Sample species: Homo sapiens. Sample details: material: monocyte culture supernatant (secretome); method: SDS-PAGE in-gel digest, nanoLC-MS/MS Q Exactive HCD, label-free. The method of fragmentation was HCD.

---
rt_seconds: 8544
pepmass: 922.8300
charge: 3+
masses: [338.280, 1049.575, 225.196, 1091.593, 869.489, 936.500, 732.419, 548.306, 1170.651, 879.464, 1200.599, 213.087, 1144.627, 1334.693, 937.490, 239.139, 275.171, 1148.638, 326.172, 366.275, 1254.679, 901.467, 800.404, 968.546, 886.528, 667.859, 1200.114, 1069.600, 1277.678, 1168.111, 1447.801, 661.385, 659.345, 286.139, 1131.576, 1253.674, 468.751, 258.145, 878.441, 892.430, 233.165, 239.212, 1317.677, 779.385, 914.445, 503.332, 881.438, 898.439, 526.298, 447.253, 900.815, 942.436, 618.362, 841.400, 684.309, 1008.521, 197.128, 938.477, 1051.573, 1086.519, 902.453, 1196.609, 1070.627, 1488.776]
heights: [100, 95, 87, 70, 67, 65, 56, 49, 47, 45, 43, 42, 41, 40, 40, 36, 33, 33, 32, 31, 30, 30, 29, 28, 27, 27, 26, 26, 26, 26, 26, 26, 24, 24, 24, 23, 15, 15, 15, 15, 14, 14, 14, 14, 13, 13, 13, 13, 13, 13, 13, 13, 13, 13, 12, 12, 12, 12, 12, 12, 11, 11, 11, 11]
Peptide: [Carbamyl]-KVIHDNFGIVEGLMTTVHAITATQK
ID confidence: very likely, 90%
Runners-up: nothing close
Modifications: carbamylation on the N-terminus | Cleavages seen: 9 of 24 | Order taken from the database: K1-M14, A22-T23, Q24-K25
Peak labels: 869.49 y8+ | 732.42 y7+ | 548.31 y5+ | 1170.65 y11+ | 879.46 b7-H2O+ | 1334.69 b12-H2O+ | 275.17 y2+ | 1148.64 b10-H2O+ | 968.55 y9+ | 667.86 b12-H2O++ | 1069.60 y10+ | 1277.68 b11-H2O+ | 661.39 y6+ | 286.14 internal VEG | 258.15 y2-NH3+ | 526.30 y10-H2O++ | 447.25 y4+ | 1051.57 y10-H2O+